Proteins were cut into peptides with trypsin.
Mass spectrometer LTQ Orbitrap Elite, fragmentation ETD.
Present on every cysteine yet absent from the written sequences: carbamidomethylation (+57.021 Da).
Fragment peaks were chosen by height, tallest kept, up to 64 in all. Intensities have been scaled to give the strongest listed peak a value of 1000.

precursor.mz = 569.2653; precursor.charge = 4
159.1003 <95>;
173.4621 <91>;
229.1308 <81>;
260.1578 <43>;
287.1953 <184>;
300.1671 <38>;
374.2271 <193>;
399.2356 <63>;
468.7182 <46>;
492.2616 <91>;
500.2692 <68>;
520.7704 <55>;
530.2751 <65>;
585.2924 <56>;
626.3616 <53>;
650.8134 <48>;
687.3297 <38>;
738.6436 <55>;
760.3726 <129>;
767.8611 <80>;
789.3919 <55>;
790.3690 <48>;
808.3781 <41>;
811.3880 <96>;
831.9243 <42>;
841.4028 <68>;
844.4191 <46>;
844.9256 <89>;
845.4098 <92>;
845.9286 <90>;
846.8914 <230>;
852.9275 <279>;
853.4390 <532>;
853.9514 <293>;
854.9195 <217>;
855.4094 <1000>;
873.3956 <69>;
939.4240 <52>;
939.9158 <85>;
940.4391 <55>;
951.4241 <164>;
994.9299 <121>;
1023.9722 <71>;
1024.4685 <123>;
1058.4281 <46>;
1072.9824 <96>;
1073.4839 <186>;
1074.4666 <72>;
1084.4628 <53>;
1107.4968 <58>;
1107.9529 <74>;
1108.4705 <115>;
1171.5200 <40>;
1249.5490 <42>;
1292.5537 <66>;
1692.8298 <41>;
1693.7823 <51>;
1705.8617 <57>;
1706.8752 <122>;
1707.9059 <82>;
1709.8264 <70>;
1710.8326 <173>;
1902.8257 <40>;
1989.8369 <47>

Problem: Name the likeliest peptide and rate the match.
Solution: NPAVMMGAEGMEGGASGSLHSRK [0.99]

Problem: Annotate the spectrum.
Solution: 287.1953 = z2; 374.2271 = z3; 492.2616 = z10^2; 520.7704 = z11^2; 585.2924 = z12^2; 650.8134 = z13^2; 873.3956 = z18^2; 1023.9722 = z21^2; 229.1308 = c2; 300.1671 = c3; 399.2356 = c4; 530.2751 = c5; 1292.5537 = c13; 951.4241 = c20^2; 994.9299 = c21^2; 1072.9824 = c22^2; 1024.4685 = z21^2+i; 1073.4839 = c22^2+i

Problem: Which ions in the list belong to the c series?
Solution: c2, c3, c4, c5, c13, c20, c21 and c22.